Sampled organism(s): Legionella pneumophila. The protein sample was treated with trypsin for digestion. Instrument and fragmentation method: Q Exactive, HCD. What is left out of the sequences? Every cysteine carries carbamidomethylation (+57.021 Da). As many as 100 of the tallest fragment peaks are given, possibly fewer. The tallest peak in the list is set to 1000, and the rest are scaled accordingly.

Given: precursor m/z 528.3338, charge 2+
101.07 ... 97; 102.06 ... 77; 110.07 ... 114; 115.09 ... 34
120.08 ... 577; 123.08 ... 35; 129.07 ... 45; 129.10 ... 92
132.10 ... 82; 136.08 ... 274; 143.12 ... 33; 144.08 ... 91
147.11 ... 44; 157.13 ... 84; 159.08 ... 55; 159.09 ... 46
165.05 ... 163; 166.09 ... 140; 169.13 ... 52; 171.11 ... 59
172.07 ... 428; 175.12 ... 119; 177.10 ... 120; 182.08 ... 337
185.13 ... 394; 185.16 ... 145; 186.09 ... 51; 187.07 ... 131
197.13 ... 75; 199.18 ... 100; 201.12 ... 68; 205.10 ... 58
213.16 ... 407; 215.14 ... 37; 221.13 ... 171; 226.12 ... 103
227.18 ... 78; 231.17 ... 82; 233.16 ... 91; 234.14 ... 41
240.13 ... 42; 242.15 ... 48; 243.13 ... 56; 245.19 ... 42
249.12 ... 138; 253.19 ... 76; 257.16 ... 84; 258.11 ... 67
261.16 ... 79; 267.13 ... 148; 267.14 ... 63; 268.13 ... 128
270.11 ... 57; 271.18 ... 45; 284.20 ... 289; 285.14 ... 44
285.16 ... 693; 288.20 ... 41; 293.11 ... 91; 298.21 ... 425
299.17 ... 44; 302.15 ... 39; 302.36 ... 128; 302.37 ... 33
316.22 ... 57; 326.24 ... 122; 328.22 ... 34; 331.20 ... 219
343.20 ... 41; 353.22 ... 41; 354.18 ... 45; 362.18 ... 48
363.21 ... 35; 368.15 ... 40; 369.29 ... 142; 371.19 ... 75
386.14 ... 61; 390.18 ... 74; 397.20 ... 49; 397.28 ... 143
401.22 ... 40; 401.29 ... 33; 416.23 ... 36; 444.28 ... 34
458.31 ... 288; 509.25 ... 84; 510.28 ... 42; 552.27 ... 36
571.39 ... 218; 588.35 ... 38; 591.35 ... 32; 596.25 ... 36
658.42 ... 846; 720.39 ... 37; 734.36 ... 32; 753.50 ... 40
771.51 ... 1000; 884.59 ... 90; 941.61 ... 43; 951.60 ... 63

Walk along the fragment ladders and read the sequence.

The precursor sits at m/z 528.3338 with charge 2+, so the neutral mass is 1054.653 Da.

y ions read from the C-terminal end; the starting point is water plus a proton (19.018):
y1 175.12: +156.10 = R
y2 288.20: +113.08 = L/I
y3 401.29: +113.09 = L/I
y4 458.31: +57.02 = G
y5 571.39: +113.08 = L/I
y6 658.42: +87.03 = S
y7 771.51: +113.09 = L/I
y8 884.59: +113.08 = L/I
y9 941.61: +57.02 = G
Final y -> MH+: 114.05 = N

Take a proton (1.007) as the start and read the b series from the N-terminus:
b2 172.07: +171.06 = possibly G + N
b3 285.16: +113.09 = L/I

Record: peptide NGLLSIGLIR, matched; mass 1054.650 Da, calculated. The ladders do not distinguish L from I.

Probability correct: 99%
Explained peaks:
* 144.08 = a(2)
* 172.07 = b(2)
* 175.12 = y(1)
* 257.16 = a(3)
* 267.14 = b(3)-H2O
* 268.13 = b(3)-NH3
* 271.18 = y(2)-NH3
* 284.20 = internal GLL
* 285.16 = b(3)
* 288.20 = y(2)
* 397.28 = internal IGLI
* 401.29 = y(3)
* 458.31 = y(4)
* 571.39 = y(5)
* 658.42 = y(6)
* 753.50 = y(7)-H2O
* 771.51 = y(7)
* 884.59 = y(8)
* 941.61 = y(9)